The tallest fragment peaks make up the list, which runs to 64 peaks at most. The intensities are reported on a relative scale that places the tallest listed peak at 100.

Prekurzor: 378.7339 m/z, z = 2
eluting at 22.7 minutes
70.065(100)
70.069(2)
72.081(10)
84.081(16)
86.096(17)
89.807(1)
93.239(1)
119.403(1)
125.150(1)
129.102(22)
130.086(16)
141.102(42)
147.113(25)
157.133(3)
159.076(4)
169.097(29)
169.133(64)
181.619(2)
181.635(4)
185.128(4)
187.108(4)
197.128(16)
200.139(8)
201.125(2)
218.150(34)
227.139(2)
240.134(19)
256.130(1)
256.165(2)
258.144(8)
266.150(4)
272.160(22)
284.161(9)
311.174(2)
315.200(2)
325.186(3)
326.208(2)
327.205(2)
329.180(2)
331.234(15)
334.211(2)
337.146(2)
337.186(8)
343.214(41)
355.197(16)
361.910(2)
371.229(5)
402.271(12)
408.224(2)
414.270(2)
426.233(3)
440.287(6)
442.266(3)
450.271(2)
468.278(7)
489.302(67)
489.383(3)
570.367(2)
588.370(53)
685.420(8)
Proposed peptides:
1) APVSALAK	99%
PTMs: none
Precursor mass error: -1.2 ppm
Matched intensity: 94%
Bond coverage: 7 of 7
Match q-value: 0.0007
Organism: Arabidopsis thaliana
Neutral mass: 755.453 Da
Peak annotations: 147.113 y1 | 218.150 y2 | 331.234 y3 | 402.271 y4 | 489.302 y5 | 588.370 y6 | 685.420 y7 | 343.214 y7²⁺ | 169.097 b2 | 355.197 b4 | 426.233 b5 | 129.102 y1-H2O | 130.086 y1-NH3 | 200.139 y2-H2O | 201.125 y2-NH3 | 334.211 y7-H2O²⁺ | 337.186 b4-H2O | 408.224 b5-H2O | 141.102 a2 | 327.205 a4 | 157.133 internal AL-CO | 159.076 internal SA | 169.133 internal PV-CO | 185.128 internal AL | 187.108 internal VS | 197.128 internal PV | 240.134 internal VSA-H2O | 256.165 internal ALA | 258.144 internal VSA | 266.150 internal PVS-H2O | 272.160 internal SAL | 284.161 internal PVS | 371.229 internal VSAL | 468.278 internal PVSAL | 70.065 imm. P | 72.081 imm. V | 84.081 imm. K-NH3 | 86.096 imm. L/I

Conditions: Sample organism: Arabidopsis thaliana. Conditions of this sample: genotype: DCS3 overexpression (HA tag); treatment: immunoprecipitation bait DCS3 (HA tag). Peptides were generated by digestion with trypsin. Instrument: Orbitrap Fusion (fragmentation by HCD).